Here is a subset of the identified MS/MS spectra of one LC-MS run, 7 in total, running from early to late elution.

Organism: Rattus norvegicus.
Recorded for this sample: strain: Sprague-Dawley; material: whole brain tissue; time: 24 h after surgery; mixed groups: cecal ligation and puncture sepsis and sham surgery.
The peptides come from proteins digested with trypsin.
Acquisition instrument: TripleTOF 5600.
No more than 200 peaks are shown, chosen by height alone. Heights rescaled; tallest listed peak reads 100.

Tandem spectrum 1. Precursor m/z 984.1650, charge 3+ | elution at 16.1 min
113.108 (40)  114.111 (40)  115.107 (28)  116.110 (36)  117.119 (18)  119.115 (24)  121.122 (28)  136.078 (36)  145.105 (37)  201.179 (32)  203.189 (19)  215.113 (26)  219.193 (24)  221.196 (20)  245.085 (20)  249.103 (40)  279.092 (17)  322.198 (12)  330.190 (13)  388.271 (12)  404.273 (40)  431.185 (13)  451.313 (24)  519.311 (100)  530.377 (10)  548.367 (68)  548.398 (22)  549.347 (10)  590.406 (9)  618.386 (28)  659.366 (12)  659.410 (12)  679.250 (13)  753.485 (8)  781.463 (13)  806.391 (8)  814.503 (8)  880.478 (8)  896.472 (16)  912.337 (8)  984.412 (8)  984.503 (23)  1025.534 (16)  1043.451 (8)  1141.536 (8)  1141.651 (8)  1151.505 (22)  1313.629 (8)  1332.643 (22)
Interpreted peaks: 113.108 (tag reporter), 114.111 (tag reporter), 115.107 (tag reporter), 116.110 (tag reporter), 117.119 (tag reporter), 119.115 (tag reporter), 121.122 (tag reporter), 136.078 (Imm-Y), 404.273 (b1), 451.313 (y1), 519.311 (b2), 548.367 (y2), 618.386 (b3), 659.410 (y3-H2O), 896.472 (b5), 1025.534 (b6), 1332.643 (b9)
What it could be: {"(itraq8)-VDVYDEGSYTC(cam)SVQTQHEPK(itraq8)": "very likely"}
Formula: C113[13C]14H196N32[15N]2O44S
Cleavages seen: 8 of 19
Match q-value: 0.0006

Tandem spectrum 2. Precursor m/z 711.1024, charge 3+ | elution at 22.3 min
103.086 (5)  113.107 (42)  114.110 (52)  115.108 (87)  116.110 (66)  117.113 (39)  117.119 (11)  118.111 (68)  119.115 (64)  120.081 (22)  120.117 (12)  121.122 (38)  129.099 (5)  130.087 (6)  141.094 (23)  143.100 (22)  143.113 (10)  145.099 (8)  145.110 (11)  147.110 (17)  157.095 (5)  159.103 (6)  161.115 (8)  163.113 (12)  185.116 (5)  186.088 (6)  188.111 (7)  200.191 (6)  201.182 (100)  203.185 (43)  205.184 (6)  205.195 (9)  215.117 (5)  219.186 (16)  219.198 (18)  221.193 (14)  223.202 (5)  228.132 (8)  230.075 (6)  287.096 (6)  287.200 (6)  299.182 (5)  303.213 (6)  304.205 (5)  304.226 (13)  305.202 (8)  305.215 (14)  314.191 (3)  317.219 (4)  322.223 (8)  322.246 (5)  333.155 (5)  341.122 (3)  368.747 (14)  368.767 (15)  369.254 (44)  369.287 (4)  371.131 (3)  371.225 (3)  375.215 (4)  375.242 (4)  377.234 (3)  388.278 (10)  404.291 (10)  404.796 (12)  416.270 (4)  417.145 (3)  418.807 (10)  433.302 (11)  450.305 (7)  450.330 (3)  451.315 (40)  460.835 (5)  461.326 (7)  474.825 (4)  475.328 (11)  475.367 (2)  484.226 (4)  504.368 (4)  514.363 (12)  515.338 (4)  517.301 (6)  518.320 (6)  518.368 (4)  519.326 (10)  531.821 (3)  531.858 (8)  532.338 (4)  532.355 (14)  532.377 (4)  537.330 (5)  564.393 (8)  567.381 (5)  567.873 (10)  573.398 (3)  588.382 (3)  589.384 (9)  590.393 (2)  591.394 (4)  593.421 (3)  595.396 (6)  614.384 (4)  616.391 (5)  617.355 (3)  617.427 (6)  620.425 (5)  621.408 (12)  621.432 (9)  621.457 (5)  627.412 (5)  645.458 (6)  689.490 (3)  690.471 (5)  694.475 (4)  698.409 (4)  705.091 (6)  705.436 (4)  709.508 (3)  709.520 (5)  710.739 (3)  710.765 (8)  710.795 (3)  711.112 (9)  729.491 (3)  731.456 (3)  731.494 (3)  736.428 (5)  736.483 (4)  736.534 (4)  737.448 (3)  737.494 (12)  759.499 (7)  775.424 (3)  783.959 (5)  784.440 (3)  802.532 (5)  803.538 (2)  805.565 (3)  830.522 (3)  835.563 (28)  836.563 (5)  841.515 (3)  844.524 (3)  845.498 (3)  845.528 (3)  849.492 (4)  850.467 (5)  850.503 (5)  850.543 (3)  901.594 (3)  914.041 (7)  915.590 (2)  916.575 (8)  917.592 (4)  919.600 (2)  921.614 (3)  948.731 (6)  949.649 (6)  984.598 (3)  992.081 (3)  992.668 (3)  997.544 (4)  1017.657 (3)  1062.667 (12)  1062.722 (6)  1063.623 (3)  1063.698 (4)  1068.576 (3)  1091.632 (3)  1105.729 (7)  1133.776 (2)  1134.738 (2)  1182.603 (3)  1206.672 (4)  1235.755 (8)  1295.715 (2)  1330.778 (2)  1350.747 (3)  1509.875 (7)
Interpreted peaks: 113.107 (tag reporter), 114.110 (tag reporter), 115.108 (tag reporter), 116.110 (tag reporter), 117.113 (tag reporter), 117.119 (tag reporter), 118.111 (tag reporter), 119.115 (tag reporter), 120.117 (tag reporter), 121.122 (tag reporter), 369.254 (b1++), 433.302 (y1-H2O), 451.315 (y1), 475.328 (b3++), 532.355 (b4++), 564.393 (y2), 567.873 (b5++), 621.432 (y3), 705.091 (p-H2O+++), 705.436 (p-NH3+++), 737.494 (b1), 784.440 (b9++), 850.503 (y5), 949.649 (b3), 997.544 (y6), 1063.698 (b4), 1068.576 (y7), 1134.738 (b5), 1295.715 (y9)
What it could be: {"(itraq8)-K(itraq8)VINAFNDGLK(itraq8)": "near certain"}
Formula: C76[13C]21H163N24[15N]3O25
Cleavages seen: 9 of 10
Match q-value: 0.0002

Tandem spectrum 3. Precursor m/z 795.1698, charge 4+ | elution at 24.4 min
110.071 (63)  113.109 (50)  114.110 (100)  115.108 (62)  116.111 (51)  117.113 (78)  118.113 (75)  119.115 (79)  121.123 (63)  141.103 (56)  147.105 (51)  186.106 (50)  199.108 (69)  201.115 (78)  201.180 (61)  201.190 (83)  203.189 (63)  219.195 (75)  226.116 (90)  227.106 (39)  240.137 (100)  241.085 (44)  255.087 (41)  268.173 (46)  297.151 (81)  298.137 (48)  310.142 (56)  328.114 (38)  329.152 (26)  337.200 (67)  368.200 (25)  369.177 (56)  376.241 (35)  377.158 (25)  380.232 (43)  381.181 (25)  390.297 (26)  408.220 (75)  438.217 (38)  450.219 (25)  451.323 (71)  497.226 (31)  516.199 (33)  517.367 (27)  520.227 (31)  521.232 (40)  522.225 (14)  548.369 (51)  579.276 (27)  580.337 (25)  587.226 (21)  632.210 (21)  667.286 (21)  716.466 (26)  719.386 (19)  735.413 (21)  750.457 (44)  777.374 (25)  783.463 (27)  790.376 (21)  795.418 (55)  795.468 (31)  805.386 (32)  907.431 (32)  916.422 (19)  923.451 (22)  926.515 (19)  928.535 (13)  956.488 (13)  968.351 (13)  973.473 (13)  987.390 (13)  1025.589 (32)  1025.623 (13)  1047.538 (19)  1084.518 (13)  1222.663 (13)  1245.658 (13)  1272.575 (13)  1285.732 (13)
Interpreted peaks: 113.109 (tag reporter), 114.110 (tag reporter), 115.108 (tag reporter), 116.111 (tag reporter), 117.113 (tag reporter), 118.113 (tag reporter), 119.115 (tag reporter), 241.085 (b2-H2O), 451.323 (y1), 516.199 (b5), 548.369 (y2), 587.226 (b6), 716.466 (y4), 928.535 (y6), 1025.589 (y7), 1245.658 (y24++)
What it could be: {"(ac)-SEAGEATTGGTTLPQAAADAPAAAPPDPAPK(itraq8)": "very likely"}
Formula: C129[13C]7H217N36[15N]O50
Cleavages seen: 8 of 30
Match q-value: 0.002

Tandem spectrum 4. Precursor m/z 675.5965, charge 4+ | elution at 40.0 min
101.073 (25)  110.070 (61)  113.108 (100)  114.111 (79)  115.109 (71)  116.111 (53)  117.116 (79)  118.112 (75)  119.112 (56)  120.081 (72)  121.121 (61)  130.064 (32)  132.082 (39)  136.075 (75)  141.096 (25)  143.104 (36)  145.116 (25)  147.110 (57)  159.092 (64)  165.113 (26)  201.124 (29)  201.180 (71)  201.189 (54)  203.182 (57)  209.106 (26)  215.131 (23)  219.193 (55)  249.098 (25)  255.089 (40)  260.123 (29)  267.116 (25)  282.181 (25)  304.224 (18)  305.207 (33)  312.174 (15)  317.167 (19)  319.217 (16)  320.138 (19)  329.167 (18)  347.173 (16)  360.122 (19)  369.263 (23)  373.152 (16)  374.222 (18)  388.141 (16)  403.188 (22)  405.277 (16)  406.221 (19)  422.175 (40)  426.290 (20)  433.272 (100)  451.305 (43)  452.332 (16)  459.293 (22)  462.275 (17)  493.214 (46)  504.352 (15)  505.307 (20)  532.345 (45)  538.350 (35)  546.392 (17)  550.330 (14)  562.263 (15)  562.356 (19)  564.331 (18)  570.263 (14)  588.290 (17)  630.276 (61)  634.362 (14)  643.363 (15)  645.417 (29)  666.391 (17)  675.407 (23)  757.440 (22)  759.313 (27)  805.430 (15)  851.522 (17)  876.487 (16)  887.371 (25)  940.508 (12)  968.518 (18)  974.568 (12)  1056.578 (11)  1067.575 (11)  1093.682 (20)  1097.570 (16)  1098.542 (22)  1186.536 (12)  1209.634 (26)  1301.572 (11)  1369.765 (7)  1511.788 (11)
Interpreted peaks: 110.070 (Imm-H), 113.108 (tag reporter), 114.111 (tag reporter), 115.109 (tag reporter), 116.111 (tag reporter), 117.116 (tag reporter), 118.112 (tag reporter), 119.112 (tag reporter), 121.121 (tag reporter), 159.092 (Imm-W), 369.263 (b1++), 422.175 (y3), 493.214 (y4), 564.331 (b4++), 630.276 (y5), 634.362 (b6-H2O++), 643.363 (b6++), 759.313 (y6), 887.371 (y7), 1186.536 (y9), 1301.572 (y10)
What it could be: {"(itraq8)-K(itraq8)NFEASLDWLQEHAC(cam)SR": "near certain"}
Formula: C104[13C]14H183N33[15N]2O35S
Cleavages seen: 10 of 16
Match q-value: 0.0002

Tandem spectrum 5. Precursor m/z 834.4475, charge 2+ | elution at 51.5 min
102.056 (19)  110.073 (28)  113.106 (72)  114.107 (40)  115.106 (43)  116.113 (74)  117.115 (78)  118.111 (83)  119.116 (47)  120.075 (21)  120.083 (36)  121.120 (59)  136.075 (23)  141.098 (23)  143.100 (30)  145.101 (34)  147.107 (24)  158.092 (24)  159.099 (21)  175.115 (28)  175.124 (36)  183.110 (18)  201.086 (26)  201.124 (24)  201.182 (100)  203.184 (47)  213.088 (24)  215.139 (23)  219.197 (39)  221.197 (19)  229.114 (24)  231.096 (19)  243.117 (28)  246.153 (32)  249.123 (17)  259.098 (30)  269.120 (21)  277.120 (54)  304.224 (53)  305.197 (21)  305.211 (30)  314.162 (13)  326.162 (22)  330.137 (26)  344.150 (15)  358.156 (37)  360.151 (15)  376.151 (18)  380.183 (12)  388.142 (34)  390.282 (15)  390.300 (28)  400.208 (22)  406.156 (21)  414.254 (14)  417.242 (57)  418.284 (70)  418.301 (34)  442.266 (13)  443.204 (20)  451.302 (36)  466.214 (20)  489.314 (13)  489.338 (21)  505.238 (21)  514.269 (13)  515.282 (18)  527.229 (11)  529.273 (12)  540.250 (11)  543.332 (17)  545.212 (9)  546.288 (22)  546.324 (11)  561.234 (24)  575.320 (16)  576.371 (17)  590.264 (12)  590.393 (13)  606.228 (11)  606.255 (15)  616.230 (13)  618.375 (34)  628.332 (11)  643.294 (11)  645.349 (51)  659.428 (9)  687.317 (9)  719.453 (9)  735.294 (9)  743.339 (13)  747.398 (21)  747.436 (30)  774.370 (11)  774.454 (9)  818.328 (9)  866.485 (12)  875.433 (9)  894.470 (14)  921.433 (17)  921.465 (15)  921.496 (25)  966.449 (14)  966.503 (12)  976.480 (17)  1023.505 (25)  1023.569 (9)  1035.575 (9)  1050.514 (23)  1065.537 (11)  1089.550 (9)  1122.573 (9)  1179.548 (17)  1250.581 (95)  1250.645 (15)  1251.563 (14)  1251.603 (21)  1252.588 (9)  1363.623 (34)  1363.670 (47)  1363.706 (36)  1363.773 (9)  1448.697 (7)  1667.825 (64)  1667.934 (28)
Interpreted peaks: 102.056 (Imm-E), 113.106 (tag reporter), 114.107 (tag reporter), 115.106 (tag reporter), 116.113 (tag reporter), 117.115 (tag reporter), 118.111 (tag reporter), 119.116 (tag reporter), 121.120 (tag reporter), 158.092 (y1-NH3), 175.115 (y1), 305.211 (whole tag), 390.300 (a1), 417.242 (y3), 418.301 (b1), 489.338 (b2), 546.288 (y4), 590.393 (a3), 618.375 (b3), 628.332 (y5-NH3), 645.349 (y5), 866.485 (a5), 894.470 (b5), 921.465 (y7), 1050.514 (y8), 1179.548 (y9), 1250.581 (y10)
What it could be: {"(itraq8)-IAEEFEVELER": "near certain"}
Formula: C67[13C]7H118N17[15N]O25
Cleavages seen: 9 of 10
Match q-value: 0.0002

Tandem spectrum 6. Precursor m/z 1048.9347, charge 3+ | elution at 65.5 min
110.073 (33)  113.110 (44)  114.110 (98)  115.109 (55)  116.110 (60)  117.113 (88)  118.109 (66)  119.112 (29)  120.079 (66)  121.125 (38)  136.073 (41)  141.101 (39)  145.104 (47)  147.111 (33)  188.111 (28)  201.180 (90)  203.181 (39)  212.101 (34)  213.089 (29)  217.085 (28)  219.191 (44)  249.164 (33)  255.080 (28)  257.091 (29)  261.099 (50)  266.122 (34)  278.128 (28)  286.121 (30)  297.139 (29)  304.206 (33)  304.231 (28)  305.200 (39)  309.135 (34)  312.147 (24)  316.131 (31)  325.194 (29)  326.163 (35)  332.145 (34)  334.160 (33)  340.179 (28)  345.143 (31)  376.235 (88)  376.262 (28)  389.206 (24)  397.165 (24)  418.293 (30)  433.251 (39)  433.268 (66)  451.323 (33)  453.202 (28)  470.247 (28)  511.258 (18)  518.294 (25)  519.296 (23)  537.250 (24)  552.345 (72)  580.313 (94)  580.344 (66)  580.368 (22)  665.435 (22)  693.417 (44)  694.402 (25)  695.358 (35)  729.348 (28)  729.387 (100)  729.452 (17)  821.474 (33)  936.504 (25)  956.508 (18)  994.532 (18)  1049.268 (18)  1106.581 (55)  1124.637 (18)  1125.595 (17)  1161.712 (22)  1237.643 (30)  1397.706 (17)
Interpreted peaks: 113.110 (tag reporter), 114.110 (tag reporter), 115.109 (tag reporter), 116.110 (tag reporter), 117.113 (tag reporter), 118.109 (tag reporter), 119.112 (tag reporter), 136.073 (Imm-Y), 433.268 (b2), 518.294 (y4), 552.345 (a3), 580.344 (b3), 693.417 (b4), 729.387 (y6), 821.474 (b5), 936.504 (b6), 1106.581 (b8-H2O), 1161.712 (y7)
What it could be: {"(itraq8)-AGFIQDTSLILYEEVK(itraq8)PNLTER": "very likely"}
Formula: C128[13C]14H230N34[15N]2O43
Cleavages seen: 8 of 21
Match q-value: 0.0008

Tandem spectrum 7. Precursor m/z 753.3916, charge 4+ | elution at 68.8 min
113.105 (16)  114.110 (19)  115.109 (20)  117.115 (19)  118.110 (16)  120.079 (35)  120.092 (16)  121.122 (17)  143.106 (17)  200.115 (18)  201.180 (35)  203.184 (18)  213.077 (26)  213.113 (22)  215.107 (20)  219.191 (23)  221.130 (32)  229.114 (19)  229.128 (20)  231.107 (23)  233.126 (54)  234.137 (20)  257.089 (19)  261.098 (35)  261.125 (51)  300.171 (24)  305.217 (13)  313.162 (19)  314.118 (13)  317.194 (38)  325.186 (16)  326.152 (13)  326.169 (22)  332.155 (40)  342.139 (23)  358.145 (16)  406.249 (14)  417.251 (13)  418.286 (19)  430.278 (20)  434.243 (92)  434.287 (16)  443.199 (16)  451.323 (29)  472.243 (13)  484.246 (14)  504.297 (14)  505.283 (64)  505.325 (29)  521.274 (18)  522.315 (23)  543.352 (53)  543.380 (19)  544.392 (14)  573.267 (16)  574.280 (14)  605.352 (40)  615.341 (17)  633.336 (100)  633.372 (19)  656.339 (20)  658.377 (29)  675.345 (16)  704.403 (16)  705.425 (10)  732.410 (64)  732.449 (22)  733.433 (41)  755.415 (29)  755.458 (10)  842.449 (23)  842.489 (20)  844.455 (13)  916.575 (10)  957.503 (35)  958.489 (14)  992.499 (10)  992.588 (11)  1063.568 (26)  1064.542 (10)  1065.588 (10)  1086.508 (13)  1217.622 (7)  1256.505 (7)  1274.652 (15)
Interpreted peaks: 113.105 (tag reporter), 114.110 (tag reporter), 115.109 (tag reporter), 117.115 (tag reporter), 118.110 (tag reporter), 121.122 (tag reporter), 229.128 (y2-NH3), 300.171 (y3-NH3), 317.194 (y3), 325.186 (int. QVP), 326.169 (int. PDL), 430.278 (y4), 505.283 (b2), 543.352 (y5), 605.352 (a3), 615.341 (b3-H2O), 633.336 (b3), 658.377 (y6), 732.410 (b4), 842.489 (y8), 957.503 (y9), 1063.568 (b7)
What it could be: {"(itraq8)-EAQVPYALQTFAIGMEDSPDLLAAR": "very likely"}
Formula: C127[13C]7H212N33[15N]O42S
Cleavages seen: 10 of 24
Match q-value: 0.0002